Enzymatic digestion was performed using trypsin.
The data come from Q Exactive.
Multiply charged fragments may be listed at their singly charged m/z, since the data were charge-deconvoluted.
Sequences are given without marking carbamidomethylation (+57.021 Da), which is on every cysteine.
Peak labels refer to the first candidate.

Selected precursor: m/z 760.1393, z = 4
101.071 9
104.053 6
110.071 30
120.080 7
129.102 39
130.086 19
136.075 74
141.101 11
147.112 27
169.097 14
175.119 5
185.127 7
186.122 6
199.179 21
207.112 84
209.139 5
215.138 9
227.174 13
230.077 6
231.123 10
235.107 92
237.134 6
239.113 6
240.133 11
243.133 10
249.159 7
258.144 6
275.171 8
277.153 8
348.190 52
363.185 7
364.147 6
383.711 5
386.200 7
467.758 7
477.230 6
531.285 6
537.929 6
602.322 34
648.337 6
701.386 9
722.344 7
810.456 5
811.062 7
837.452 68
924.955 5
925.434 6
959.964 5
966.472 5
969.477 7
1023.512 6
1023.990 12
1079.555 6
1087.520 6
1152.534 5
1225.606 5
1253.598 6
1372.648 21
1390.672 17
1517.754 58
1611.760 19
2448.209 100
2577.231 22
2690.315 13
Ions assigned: imm. Q at 101.071 | imm. M at 104.053 | imm. H at 110.071 | y(1)-H2O at 129.102 | y(1)-NH3 at 130.086 | imm. Y at 136.075 | int(AP-CO) at 141.101 | y(1) at 147.112 | int(AP) at 169.097 | int(LL-CO) at 199.179 | a(2) at 207.112 | int(HV-CO) at 209.139 | int(LE-CO) at 215.138 | int(LL) at 227.174 | b(2) at 235.107 | int(HV) at 237.134 | int(AAP) at 240.133 | int(LE) at 243.133 | int(YL-CO) at 249.159 | y(2)-NH3 at 258.144 | y(2) at 275.171 | int(YL) at 277.153 | b(3) at 348.190 | y(3)-NH3 at 386.200 | y(4) at 531.285 | y(15)^3 at 537.929 | y(5) at 602.322 | y(6) at 701.386 | y(13)^2 at 722.344 | y(8) at 969.477 | y(12) at 1372.648 | y(15) at 1611.760 | y(24) at 2448.209 | y(25) at 2577.231 | y(26) at 2690.315
Putative peptide: AYLLEPVARPSSAAPAAGSMQMHVAQQQK
ID confidence: 0.90
Molecular formula: C131H213N39O40S2
Theoretical neutral mass: 3036.5273 Da
Intensity explained: 73%
Bonds covered: 13 of 28
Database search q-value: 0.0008
Measured neutral mass: 3036.528 Da
Residues the ladder does not order: A1-Y2, P6-A14, P15-A16, G18-Q21, M22-H23